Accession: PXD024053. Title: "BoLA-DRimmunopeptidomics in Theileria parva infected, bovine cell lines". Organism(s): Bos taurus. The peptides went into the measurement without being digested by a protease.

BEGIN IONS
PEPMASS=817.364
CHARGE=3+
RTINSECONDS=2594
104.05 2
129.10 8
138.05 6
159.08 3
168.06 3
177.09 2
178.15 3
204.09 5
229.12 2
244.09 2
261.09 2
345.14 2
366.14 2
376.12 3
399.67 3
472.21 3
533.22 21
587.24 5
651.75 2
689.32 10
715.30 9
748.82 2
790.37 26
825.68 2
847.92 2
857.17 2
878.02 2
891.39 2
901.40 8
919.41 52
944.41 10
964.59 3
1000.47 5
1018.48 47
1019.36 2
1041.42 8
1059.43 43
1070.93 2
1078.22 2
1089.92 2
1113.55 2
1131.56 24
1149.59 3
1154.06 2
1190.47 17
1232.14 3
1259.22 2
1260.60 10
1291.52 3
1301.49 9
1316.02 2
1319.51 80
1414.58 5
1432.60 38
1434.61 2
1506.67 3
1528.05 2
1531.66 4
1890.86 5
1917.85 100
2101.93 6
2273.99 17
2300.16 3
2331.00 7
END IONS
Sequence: REGEDQTQDMELVETRPSGDGT (99%)
Bond coverage: 15 of 21
Order not shown by the fragments: R1-E4, T7-Q8, P17-S18, G19-D20
Explained peaks: b_16 1917.85, b_11 1319.51, y_9 919.41, y_10 1018.48, b_9 1059.43, b_12 1432.60, y_8 790.37, y_11 1131.56, y_6 533.22, b_10 1190.47, b_20 2273.99, y_12 1260.60, b_8 944.41, y_7 689.32, b_6 715.30, b_11-18 1301.49, b_9-18 1041.42, y_9-18 901.40, b_21 2331.00, b_18 2101.93, b_12-18 1414.58, b_5 587.24, y_10-18 1000.47, b_13 1531.66, y_14 1506.67, a_11 1291.52, int DME 376.12, b_7-18^2 399.67, b_4 472.21, y_2-18 159.08, b_11-17^2 651.75, y_2 177.09, int ME 261.09, int DQ 244.09, y_11-18 1113.55, int VE 229.12, imm M 104.05, int DQT 345.14